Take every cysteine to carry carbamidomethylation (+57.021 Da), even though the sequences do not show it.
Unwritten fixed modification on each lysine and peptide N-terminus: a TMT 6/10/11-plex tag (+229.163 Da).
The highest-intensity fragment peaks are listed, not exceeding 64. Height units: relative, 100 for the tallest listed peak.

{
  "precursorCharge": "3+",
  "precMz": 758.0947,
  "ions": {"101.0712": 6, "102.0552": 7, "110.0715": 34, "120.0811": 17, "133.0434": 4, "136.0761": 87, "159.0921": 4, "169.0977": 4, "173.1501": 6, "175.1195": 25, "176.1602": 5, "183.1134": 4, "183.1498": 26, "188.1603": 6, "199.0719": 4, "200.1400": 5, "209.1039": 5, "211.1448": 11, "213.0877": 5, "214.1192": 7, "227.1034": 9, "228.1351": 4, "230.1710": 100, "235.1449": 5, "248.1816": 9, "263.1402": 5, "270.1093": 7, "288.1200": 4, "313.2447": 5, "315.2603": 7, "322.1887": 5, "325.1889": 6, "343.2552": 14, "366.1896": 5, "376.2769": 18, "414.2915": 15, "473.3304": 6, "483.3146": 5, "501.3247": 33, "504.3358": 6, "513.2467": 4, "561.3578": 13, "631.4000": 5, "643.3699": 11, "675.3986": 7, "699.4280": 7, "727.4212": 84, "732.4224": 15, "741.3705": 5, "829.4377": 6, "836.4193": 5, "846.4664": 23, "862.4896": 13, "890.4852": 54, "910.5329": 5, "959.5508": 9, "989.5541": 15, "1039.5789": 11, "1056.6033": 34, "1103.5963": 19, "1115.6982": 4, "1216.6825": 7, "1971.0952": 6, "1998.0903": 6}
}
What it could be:
  LASPEYVNLPINGNGKQ: 99%
Chemical formula: C96[13C]8H168N24[15N]2O30
Calculated monoisotopic mass: 2271.2629 Da
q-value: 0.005
Precursor neutral mass: 2271.262 Da
Specificity: one end was not made by the enzyme
Peak assignments: imm Q (101.0712) | imm E (102.0552) | imm Y (136.0761) | int LP-CO (183.1498) | int NL-CO (200.1400) | int LP (211.1448) | int VN (214.1192) | int PE (227.1034) | int NL (228.1351) | whole tag (230.1710) | int YV-CO (235.1449) | int YV (263.1402) | a(1)+ (315.2603) | int NLP (325.1889) | b(1)+ (343.2552) | b(2)+ (414.2915) | a(3)+ (473.3304) | b(3)-H2O+ (483.3146) | b(3)+ (501.3247) | y(2)+ (504.3358) | y(3)+ (561.3578) | y(4)+ (675.3986) | a(5)+ (699.4280) | b(5)+ (727.4212) | y(5)+ (732.4224) | y(6)-NH3+ (829.4377) | y(6)+ (846.4664) | a(6)+ (862.4896) | b(6)+ (890.4852) | y(7)+ (959.5508) | b(7)+ (989.5541) | y(8)-NH3+ (1039.5789) | y(8)+ (1056.6033) | b(8)+ (1103.5963) | b(9)+ (1216.6825)

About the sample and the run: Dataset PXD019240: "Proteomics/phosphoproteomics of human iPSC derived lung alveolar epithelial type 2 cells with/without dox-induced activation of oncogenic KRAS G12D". Derived from Homo sapiens. Sample conditions: strain: iPSC line with NKX2-1 GFP and SFTPC tdTomato reporters; material: iPSC-derived alveolar epithelial type 2 cells; genotype: doxycycline-inducible KRAS G12D in AAVS1; extract: whole proteome; tmt mix: doxycycline vs vehicle. Enzyme: trypsin. Instrument = Q Exactive HF-X. Multiply charged fragments may be listed at their singly charged m/z, since the data were charge-deconvoluted.